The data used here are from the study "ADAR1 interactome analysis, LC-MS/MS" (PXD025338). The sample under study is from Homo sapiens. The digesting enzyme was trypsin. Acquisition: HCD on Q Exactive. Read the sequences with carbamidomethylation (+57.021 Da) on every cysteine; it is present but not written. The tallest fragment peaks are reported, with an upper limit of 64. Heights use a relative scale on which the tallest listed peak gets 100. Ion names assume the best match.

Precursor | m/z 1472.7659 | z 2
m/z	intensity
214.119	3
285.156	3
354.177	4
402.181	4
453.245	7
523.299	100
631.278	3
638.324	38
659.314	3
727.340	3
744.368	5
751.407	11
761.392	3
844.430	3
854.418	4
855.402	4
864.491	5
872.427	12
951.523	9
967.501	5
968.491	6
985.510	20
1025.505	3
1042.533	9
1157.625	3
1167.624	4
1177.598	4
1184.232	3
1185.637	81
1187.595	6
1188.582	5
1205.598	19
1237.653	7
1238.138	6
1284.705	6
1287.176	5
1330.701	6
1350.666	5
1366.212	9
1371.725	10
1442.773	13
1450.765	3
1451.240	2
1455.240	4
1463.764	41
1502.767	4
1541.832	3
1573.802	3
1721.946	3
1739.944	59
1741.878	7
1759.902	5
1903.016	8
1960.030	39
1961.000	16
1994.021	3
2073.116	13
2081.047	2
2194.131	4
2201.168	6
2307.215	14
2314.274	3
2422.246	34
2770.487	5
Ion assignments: 523.299 is y4 | 638.324 is y5 +N[+0.9840] | 751.407 is y6 +I | 864.491 is y7 +I | 951.523 is y8 +S | 1185.637 is y10 +PH | 1284.705 is y11 +V | 1371.725 is y12 +S | 1442.773 is y13 +A | 1541.832 is y14 +V | 1739.944 is y16 +PT | 1903.016 is y17 +Y | 1960.030 is y18 +G | 2073.116 is y19 +I | 2201.168 is y20 +Q | 2314.274 is y21 +L | 1157.625 is y21^2+ | 1237.653 is y22^2+ +C | 1287.176 is y23^2+ +V | 1330.701 is y24^2+ +S | 1366.212 is y25^2+ +A | 214.119 is b2 +NV | 285.156 is b3 +A | 744.368 is b7 | 872.427 is b8 +Q | 985.510 is b9 +I | 1042.533 is b10 +G | 1205.598 is b11 +Y | 1502.767 is b14 +PTV | 1573.802 is b15 +A | 1759.902 is b17 +SV | 1994.021 is b19 +PH | 2081.047 is b20 +S | 2194.131 is b21 +I | 2307.215 is b22 +I | 2422.246 is b23 +N[+0.9840] | 1167.624 is y10-H2O | 1721.946 is y16-H2O | 354.177 is b4-H2O | 453.245 is b5-H2O | 727.340 is b7-NH3 | 854.418 is b8-H2O | 855.402 is b8-NH3 | 967.501 is b9-H2O | 968.491 is b9-NH3 | 1025.505 is b10-NH3 | 1187.595 is b11-H2O | 1188.582 is b11-NH3 | 1741.878 is b17-H2O | 844.430 is a8 | 1177.598 is a11 | 1463.764 is prec-H2O^2+ | 402.181 is internal CLQ
Rank 1: NVASVCLQIGYPTVASVPHSIIN[+0.9840]GYKR (confidence 0.45); else NVASVCLQIGYPTVASVPHSIINGYKR[+0.9840] (confidence 0.30)
The peaks do not settle the modification site.
Measured neutral mass: 2943.517 Da